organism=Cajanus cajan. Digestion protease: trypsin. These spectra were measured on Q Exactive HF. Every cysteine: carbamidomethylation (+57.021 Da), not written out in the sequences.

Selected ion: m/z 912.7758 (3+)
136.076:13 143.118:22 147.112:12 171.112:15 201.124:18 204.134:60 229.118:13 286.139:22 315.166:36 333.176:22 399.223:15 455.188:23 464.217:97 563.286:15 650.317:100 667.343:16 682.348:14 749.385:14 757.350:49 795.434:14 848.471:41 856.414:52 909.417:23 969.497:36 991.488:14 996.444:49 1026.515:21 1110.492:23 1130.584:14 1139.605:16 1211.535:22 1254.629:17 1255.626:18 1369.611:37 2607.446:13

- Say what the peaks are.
  147.11,y1
204.13,y2
333.18,y3
464.22,y4
563.29,y5
650.32,y6
749.39,y7
909.42,y8
996.44,y9
1110.49,y10
1211.54,y11
1369.61,y13
757.35,b8
856.41,b9
969.50,b10
1026.52,b11
1139.61,b12
1254.63,b13
315.17,y3-H2O
286.14,b3-NH3
143.12,internal IG-CO
171.11,internal IG
201.12,internal ID-CO
229.12,internal ID
399.22,internal IGID
455.19,internal PAGND
1255.63,b13 M+1

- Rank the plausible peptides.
  1. SSKPAGNDVIGIDLGTTNSCVSVMEGK	99%